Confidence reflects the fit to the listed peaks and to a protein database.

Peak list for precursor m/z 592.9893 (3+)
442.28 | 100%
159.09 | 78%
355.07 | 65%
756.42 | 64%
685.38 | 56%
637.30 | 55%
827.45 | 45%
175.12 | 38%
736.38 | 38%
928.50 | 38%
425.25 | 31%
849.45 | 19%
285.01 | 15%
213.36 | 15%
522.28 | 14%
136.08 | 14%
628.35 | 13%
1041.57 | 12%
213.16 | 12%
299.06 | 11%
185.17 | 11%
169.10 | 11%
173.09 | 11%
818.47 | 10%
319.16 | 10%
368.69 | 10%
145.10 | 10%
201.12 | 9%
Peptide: DRLHDVLTAAGWPAVR (confident)
Calculated mass: 1775.9431 Da; Share of listed intensity explained: 83%; Bonds covered: 10 of 15; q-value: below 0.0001; Order not shown by the fragments: D1-H4, P13-V15
Peak annotations: y4 (442.28); imm. W (159.09); y7 (756.42); y6 (685.38); b5 (637.30); y8 (827.45); y1 (175.12); b6 (736.38); y9 (928.50); y4-NH3 (425.25); b7 (849.45); b4 (522.28); y5 (628.35); y10 (1041.57); VL internal (213.16); VL-CO internal (185.17); PA internal (169.10); TA internal (173.09); b5++ (319.16); b6++ (368.69); TA-CO internal (145.10)

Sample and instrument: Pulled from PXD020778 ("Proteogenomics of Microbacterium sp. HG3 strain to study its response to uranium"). The sample comes from Microbacterium sp. Experimental condition: strain: HG3. The digesting enzyme was trypsin. MS used: Q Exactive HF.